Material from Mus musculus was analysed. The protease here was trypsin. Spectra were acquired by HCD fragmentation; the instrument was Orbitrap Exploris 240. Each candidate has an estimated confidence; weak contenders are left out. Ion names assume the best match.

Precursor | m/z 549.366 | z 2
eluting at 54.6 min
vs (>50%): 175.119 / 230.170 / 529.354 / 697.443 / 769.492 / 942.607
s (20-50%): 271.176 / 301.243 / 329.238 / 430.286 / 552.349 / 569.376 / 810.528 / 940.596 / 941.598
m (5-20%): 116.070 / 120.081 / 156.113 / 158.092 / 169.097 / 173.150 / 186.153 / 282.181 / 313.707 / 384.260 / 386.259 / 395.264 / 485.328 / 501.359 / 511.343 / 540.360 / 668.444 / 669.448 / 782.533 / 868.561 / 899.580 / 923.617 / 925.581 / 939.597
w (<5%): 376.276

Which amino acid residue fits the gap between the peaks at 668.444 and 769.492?
Observed difference: 101.048. Matching residue: threonine (T). Residue mass: 101.048.

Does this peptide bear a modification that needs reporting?
Yes. To be listed: a TMT 6/10/11-plex tag on the N-terminus.

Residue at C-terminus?
Arginine, symbol R.

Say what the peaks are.
  175.119 y1 +R
  569.376 y5
  668.444 y6 +V
  769.492 y7 +T
  329.238 b1 +(tmt)-V
  430.286 b2 +T
  529.354 b3 +V
  697.443 b5 +PA
  810.528 b6 +L
  923.617 b7 +L
  158.092 y1-NH3
  271.176 y2-NH3
  384.260 y3-NH3
  552.349 y5-NH3
  511.343 b3-H2O
  301.243 a1
  501.359 a3
  669.448 a5
  782.533 a6
  540.360 precursor-H2O++
  169.097 internal-PA
  282.181 internal-PAL
  395.264 internal-PALL
  230.170 whole tag

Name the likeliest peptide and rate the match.
(tmt)-VTVPALLR, probability 99%

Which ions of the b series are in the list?
b1, b2, b3, b5, b6 and b7.

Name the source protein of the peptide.
N-acyl-aromatic-L-amino acid amidohydrolase (carboxylate-forming) (Acy3, Q91XE4), residues 302 to 309.

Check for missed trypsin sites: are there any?
No site was missed.

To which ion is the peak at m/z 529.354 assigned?
Ion b3 is the peak at m/z 529.354: the first 3 residues (VTV), charge 1+.